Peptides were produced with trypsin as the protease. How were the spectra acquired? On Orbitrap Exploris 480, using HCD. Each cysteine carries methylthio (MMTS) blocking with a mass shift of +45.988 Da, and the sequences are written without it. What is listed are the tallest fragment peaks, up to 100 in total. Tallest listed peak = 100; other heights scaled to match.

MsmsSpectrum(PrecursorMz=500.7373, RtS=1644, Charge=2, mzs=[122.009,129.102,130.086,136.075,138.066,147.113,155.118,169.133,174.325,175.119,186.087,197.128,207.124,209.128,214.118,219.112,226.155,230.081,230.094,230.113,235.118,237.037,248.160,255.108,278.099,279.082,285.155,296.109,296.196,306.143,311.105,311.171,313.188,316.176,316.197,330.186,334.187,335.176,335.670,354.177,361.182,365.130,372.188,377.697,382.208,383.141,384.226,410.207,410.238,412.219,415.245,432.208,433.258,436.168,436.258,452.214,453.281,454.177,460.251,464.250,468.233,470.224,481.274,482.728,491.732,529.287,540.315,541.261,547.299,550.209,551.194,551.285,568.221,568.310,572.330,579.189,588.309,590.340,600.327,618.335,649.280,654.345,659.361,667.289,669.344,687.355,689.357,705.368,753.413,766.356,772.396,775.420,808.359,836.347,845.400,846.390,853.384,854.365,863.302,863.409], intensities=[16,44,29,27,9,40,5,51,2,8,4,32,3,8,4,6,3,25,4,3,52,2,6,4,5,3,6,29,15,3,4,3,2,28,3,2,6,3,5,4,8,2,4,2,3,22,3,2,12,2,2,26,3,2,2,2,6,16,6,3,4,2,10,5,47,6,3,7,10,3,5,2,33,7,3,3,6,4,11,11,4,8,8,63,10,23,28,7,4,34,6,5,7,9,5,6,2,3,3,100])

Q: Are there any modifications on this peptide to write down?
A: No, none.

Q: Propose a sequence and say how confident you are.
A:
#1 HPVVNASCK 99%

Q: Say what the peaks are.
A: y1-H2O (129.102) | y1-NH3 (130.086) | y1 (147.113) | internal PV-CO (169.133) | internal NA (186.087) | internal PV (197.128) | a2 (207.124) | internal VN (214.118) | b2 (235.118) | internal SC (237.037) | y2-H2O (278.099) | y2-NH3 (279.082) | internal VNA (285.155) | y2 (296.109) | internal PVV (296.196) | internal VVN (313.188) | b3-H2O (316.176) | b3 (334.187) | y3-H2O (365.130) | internal VNAS (372.188) | y3 (383.141) | internal VVNA (384.226) | internal PVVN (410.238) | b4-H2O (415.245) | y8++ (432.208) | b4 (433.258) | y4-H2O (436.168) | y4 (454.177) | internal PVVNA (481.274) | parent-H2O++ (491.732) | b5-H2O (529.287) | b5 (547.299) | y5-H2O (550.209) | y5-NH3 (551.194) | y5 (568.221) | internal PVVNAS (568.310) | a6 (590.340) | b6-H2O (600.327) | b6 (618.335) | y6-H2O (649.280) | y6 (667.289) | b7-H2O (687.355) | b7 (705.368) | y7 (766.356) | b8-H2O (836.347) | y8-H2O (845.400) | y8-NH3 (846.390) | b8 (854.365) | y8 (863.409)

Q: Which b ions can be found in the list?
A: b2, b3, b4, b5, b6, b7 and b8.

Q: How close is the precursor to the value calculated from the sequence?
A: Using the theoretical m/z of 500.7388, one obtains an error of -3.0 ppm.

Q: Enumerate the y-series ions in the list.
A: y1, y2, y3, y4, y5, y6, y7 and y8.